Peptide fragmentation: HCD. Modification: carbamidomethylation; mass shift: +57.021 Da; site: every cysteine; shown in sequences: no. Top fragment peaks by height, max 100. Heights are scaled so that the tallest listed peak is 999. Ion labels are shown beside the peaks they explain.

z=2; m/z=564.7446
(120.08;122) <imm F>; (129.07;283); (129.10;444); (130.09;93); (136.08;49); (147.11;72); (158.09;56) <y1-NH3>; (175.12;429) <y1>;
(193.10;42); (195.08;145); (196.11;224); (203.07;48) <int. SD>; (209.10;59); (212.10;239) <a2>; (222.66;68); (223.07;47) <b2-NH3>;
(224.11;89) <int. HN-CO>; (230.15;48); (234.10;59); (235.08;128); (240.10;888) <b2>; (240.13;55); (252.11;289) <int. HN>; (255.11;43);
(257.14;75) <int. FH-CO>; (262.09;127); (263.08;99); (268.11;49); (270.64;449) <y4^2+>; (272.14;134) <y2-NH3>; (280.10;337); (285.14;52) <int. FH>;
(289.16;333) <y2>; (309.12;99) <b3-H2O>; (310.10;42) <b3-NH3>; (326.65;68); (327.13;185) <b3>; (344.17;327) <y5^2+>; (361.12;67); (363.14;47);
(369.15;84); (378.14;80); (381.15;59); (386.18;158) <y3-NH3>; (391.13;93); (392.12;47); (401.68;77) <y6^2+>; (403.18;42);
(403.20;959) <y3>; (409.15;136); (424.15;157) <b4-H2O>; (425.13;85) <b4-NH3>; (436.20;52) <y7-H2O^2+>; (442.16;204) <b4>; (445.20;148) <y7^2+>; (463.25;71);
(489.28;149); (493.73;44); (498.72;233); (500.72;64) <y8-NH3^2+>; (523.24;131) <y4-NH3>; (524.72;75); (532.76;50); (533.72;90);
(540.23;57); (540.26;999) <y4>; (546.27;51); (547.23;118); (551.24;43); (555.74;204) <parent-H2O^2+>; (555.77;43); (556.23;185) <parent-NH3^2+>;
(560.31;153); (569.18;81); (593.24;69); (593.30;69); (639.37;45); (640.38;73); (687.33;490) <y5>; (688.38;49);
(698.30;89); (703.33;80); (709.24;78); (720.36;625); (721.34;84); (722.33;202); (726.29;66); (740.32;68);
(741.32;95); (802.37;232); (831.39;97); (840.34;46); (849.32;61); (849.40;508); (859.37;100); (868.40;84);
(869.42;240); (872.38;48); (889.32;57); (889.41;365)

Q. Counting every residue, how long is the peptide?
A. 9 residues in total.

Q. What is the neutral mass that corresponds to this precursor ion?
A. The neutral mass is 1127.475 Da, from (m/z − 1.00728) × 2.

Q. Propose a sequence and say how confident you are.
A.
1. [Gln->pyro-Glu]-QQSDFHNNR (prob. 0.99)

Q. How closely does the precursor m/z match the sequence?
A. The computed m/z is 564.7445; the error is therefore +0.2 ppm.

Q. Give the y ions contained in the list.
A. y1, y2, y3, y4, y5, y6 and y7.

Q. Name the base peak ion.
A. The ion y4 accounts for m/z 540.26: the last 4 residues (HNNR), charge 1+.

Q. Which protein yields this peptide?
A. Macrophage colony-stimulating factor 1 receptor (CSF1R, P07333), residues 248 to 256.